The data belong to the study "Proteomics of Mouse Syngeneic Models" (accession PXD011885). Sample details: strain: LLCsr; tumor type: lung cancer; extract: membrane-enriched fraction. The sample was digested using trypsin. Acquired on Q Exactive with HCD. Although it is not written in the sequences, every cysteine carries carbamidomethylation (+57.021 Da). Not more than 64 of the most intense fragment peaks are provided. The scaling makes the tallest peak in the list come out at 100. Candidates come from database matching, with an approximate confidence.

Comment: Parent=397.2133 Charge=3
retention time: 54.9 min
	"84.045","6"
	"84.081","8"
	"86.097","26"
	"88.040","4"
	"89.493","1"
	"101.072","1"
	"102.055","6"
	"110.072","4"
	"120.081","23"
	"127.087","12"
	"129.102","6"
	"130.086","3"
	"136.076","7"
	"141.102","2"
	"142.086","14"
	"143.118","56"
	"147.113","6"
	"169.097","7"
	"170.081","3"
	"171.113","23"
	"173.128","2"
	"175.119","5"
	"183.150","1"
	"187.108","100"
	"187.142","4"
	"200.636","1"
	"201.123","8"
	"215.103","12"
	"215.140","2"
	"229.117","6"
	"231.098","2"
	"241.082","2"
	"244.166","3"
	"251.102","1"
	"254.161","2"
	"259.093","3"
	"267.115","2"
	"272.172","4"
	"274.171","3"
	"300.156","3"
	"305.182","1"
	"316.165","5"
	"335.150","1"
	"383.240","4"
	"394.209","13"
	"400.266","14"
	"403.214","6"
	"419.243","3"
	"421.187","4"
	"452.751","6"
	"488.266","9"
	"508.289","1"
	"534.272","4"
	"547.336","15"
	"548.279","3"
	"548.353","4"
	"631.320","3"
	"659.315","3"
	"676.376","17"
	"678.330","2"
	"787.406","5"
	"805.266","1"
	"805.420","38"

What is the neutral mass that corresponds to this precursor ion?
Mass (neutral) 1188.618 Da, computed as (m/z − 1.00728) × 3.

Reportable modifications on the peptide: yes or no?
No modifications to list.

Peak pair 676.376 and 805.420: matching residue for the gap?
The step is 129.044; glutamate (E) has residue mass 129.043 and matches it.

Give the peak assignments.
147.11 y1+ +K | 400.27 y3+ +PR | 200.64 y3++ | 547.34 y4+ +F | 274.17 y4++ | 676.38 y5+ +E | 805.42 y6+ +E | 403.21 y6++ | 452.75 y7++ +V | 488.27 y8++ +A | 215.10 b2+ +DV | 129.10 y1-H2O+ | 130.09 y1-NH3+ | 383.24 y3-NH3+ | 787.41 y6-H2O+ | 394.21 y6-H2O++ | 88.04 a1+ | 187.11 a2+ | 143.12 int. VA-CO | 171.11 int. VA | 201.12 int. VE-CO | 229.12 int. VE | 231.10 int. EE-CO | 241.08 int. EE-H2O | 254.16 int. PR | 259.09 int. EE | 300.16 int. AVE | 84.05 imm E-H2O | 84.08 imm K-NH3 | 102.06 imm E | 120.08 imm F

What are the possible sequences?
DVAVEEFPRK, probability 99%

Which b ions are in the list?
b2.

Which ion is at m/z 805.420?
Peak m/z 805.420 -> y6+: the last 6 residues (EEFPRK), charge 1+.